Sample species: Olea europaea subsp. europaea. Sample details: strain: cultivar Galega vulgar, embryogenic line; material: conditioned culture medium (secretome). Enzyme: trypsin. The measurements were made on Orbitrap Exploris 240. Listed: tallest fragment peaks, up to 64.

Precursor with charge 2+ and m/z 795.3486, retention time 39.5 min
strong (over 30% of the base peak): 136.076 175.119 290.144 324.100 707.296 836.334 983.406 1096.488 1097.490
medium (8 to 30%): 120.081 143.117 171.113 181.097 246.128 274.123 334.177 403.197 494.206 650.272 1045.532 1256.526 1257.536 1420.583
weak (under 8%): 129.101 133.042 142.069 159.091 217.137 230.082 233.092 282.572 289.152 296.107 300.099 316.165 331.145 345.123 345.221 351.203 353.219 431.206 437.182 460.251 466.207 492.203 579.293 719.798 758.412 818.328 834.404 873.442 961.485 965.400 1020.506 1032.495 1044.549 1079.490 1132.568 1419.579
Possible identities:
1. GIYC(+57.02)IFEGGTSDDR - firm, 99%
PTMs: carbamidomethylation on C4 | Theoretical neutral mass: 1588.6828 Da | Precursor mass error: -0.1 ppm | Share of listed intensity explained: 77% | Backbone bonds with an ion: 10 of 13 | Neutral mass: 1588.683 Da | Stretches of unproven order: G1-I2, G9-T10, S11-D12
Ions assigned: 120.081 [Imm-F], 133.042 [Imm-C(cam)], 136.076 [Imm-Y], 143.117 [a2], 171.113 [b2], 175.119 [y1], 246.128 [internal C(+57.02)I-28], 274.123 [internal C(+57.02)I], 290.144 [y2], 296.107 [internal YC(+57.02)-28], 316.165 [b3-18], 324.100 [internal YC(+57.02)], 334.177 [b3], 437.182 [internal IYC(+57.02)], 492.203 [y4], 494.206 [b4], 650.272 [y6], 707.296 [y7], 818.328 [y8-18], 836.334 [y8], 965.400 [y9-18], 983.406 [y9], 1096.488 [y10], 1097.490 [y10 M+1], 1256.526 [y11], 1257.536 [y11 M+1], 1419.579 [y12]